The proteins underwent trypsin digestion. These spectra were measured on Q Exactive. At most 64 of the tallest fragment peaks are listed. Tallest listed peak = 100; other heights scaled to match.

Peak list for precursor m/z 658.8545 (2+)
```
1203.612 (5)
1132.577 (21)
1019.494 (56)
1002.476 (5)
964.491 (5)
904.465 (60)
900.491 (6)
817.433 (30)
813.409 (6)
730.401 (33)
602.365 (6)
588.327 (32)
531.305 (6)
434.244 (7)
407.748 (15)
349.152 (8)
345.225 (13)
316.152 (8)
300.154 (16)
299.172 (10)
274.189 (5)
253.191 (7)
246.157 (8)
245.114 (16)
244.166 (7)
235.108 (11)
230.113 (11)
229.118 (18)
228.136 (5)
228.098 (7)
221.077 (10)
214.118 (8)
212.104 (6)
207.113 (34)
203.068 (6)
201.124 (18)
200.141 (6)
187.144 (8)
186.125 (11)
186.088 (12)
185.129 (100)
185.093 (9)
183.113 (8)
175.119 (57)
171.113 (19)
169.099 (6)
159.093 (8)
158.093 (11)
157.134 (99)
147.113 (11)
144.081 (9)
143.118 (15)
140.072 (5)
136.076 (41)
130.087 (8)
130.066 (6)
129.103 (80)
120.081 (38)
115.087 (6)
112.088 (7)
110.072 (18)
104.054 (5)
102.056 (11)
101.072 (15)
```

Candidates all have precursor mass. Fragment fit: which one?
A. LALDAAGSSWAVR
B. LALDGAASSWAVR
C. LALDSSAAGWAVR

C
How many b and y ions match? 9 for A, 9 for B and 12 for C.

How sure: 99%
Matched peaks: 112.088 is immonium R-NH3 | 143.118 is internal-AV-CO | 157.134 is a2 | 158.093 is y1-NH3 | 159.093 is immonium W | 171.113 is internal-AV | 175.119 is y1 | 185.129 is b2 | 201.124 is internal-LD-CO | 203.068 is internal-DS | 212.104 is internal-SAA-H2O | 229.118 is internal-LD | 230.113 is internal-SAA | 274.189 is y2 | 300.154 is internal-ALD | 316.152 is internal-LDS | 345.225 is y3 | 531.305 is y4 | 588.327 is y5 | 730.401 is y7 | 817.433 is y8 | 904.465 is y9 | 1019.494 is y10 | 1132.577 is y11 | 1203.612 is y12